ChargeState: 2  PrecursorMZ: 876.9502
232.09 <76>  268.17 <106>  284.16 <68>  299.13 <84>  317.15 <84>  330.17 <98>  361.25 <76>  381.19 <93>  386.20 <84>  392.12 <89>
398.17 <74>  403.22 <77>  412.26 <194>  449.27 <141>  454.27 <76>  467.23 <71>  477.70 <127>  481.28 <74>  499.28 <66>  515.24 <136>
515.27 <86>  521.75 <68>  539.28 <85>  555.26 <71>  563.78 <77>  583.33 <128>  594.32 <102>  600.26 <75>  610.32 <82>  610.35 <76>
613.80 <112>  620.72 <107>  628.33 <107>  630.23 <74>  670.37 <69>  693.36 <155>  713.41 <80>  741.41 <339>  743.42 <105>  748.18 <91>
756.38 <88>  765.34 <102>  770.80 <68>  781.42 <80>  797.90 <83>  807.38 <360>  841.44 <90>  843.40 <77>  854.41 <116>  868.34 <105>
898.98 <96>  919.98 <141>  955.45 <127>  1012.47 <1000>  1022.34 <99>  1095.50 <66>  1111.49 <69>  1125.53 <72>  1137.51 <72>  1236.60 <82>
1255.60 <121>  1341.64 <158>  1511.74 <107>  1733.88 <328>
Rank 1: AAVGLSELGFN[Deamidated]TAC[Carbamidomethyl]ITK (confidence 98%)
Theoretical neutral mass: 1751.8764 Da | Precursor error: +5.4 ppm | Explained intensity: 35% | Bonds covered: 8 of 16 | Organism: Chlamydomonas reinhardtii
Peak assignments: 361.25 = y3, 693.36 = y6, 955.45 = y8, 1012.47 = y9, 1341.64 = y12, 1511.74 = y14, 756.38 = y14 2+, 412.26 = b5, 499.28 = b6, 628.33 = b7, 741.41 = b8, 1236.60 = y11-H2O, 481.28 = b6-H2O, 610.32 = b7-H2O

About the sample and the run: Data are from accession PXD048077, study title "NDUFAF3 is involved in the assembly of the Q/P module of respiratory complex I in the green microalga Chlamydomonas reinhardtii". Organism(s): Chlamydomonas reinhardtii. enzyme=trypsin. Tandem mass spectra were obtained on Q Exactive.